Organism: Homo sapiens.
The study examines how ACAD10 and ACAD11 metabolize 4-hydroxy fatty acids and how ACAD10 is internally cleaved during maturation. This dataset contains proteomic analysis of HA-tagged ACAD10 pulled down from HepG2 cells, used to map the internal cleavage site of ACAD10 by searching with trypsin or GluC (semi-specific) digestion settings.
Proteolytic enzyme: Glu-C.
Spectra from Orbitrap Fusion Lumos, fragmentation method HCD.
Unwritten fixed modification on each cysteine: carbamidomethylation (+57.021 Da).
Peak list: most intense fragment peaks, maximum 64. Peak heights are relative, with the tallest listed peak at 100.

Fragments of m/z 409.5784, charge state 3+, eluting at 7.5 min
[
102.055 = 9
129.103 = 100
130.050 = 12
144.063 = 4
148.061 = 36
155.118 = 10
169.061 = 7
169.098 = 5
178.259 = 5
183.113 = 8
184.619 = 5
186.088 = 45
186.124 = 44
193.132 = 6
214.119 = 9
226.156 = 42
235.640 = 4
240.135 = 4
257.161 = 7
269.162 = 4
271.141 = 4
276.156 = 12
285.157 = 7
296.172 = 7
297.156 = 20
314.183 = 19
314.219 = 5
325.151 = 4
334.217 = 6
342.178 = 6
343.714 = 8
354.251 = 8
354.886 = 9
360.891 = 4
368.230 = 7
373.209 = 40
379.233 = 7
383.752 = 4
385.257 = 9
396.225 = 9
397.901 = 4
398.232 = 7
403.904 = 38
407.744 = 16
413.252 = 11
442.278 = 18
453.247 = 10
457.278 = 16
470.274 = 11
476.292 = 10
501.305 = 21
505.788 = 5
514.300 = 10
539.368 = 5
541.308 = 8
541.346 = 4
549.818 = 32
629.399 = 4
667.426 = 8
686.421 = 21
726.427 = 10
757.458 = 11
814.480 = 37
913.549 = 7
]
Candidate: KANVGAGKKPKE
Conf.: firm, 99%
Explained intensity: 76% | Bonds covered: 11 of 11 | Precursor neutral mass: 1225.713 Da | Order taken from the database: none
Annotation: 186.088 (int AN) | 186.124 (int GK) | 226.156 (int KP) | 373.209 (y3) | 403.904 (parent-NH3+++) | 814.480 (y8) | 148.061 (y1) | 549.818 (y11++) | 686.421 (y6) | 501.305 (y4) | 297.156 (b3-NH3) | 314.183 (b3) | 442.278 (a5) | 407.744 (y8++) | 457.278 (y9++) | 276.156 (y2) | 130.050 (y1-H2O) | 757.458 (y7) | 413.252 (b4) | 470.274 (b5) | 476.292 (b10++) | 514.300 (y10++) | 726.427 (b8) | 453.247 (b5-NH3) | 102.055 (immonium E) | 214.119 (int NV) | 385.257 (a4) | 396.225 (b4-NH3) | 343.714 (y6++) | 183.113 (b2-NH3) | 354.251 (int KKP) | 541.308 (b6) | 296.172 (b3-H2O) | 257.161 (int AGK) | 379.233 (y7++) | 913.549 (y9) | 285.157 (int ANV) | 342.178 (int ANVG) | 314.219 (int GKK) | 505.788 (y10-NH3++) | 271.141 (int NVG) | 629.399 (y5) | 235.640 (b5++)